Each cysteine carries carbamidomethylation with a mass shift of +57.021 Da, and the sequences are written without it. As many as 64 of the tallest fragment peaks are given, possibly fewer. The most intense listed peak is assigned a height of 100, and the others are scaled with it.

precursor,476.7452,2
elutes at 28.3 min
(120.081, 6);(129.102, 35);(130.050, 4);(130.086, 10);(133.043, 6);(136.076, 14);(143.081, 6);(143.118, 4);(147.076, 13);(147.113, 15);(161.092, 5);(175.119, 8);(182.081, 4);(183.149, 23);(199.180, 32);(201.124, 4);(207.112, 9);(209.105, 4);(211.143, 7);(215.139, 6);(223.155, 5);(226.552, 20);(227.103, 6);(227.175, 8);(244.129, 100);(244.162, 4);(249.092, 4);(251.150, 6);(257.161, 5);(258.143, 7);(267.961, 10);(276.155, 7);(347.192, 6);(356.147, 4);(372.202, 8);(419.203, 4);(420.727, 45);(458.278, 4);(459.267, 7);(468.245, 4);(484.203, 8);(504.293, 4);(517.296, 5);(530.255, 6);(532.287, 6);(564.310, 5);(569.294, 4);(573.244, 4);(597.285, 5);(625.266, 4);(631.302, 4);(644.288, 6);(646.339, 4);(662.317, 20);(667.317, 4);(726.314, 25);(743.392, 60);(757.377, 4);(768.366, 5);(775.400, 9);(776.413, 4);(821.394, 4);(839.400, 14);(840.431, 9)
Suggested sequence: ILTMM(ox)AEK
Est. probability: 55%
Lower-ranked matches: ILTM(ox)MAEK (prob. 45%)
Taxon: Fervidobacterium pennivorans | Neutral mass: 951.476 Da
Fragment assignments for the first candidate: 147.113 y1; 276.155 y2; 347.192 y3; 625.266 y5; 726.314 y6; 839.400 y7; 227.175 b2; 459.267 b4; 129.102 y1-H2O; 130.086 y1-NH3; 258.143 y2-H2O; 662.317 y6-CH4SO; 775.400 y7-CH4SO; 821.394 y7-H2O; 199.180 a2

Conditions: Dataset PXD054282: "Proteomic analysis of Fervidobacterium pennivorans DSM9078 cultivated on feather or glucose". The biological source of the sample is Fervidobacterium pennivorans DSM 9078. Experimental condition: strain: DSM 9078; genome: CP003260. Peptides were produced with trypsin as the protease. Recorded on Orbitrap Exploris 480.